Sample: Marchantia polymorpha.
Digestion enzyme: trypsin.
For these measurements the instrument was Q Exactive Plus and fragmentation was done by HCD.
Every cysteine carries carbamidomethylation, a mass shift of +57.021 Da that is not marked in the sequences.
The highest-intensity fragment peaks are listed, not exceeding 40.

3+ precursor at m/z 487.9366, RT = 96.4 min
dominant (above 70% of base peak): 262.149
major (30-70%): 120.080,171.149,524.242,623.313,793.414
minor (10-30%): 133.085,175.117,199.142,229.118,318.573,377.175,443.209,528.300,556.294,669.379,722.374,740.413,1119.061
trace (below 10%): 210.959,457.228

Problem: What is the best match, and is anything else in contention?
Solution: VVEDIIAVVFDSR, near certain

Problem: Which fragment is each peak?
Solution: 175.117 y1+ +R; 262.149 y2+ +S; 377.175 y3+ +D; 524.242 y4+ +F; 623.313 y5+ +V; 722.374 y6+ +V; 793.414 y7+ +A; 199.142 b2+ +VV; 443.209 b4+ +ED; 556.294 b5+ +I; 669.379 b6+ +I; 740.413 b7+ +A; 171.149 a2+; 528.300 a5+; 229.118 internal-VE; 457.228 internal-VEDI; 120.080 F immonium

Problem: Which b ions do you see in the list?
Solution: b2, b4, b5, b6 and b7.

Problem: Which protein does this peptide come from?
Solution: HECT-type E3 ubiquitin transferase (AXG93_3857s1340, A0A176W5Q2), residues 1161 to 1173; the same sequence is also encoded elsewhere (other genes: 1).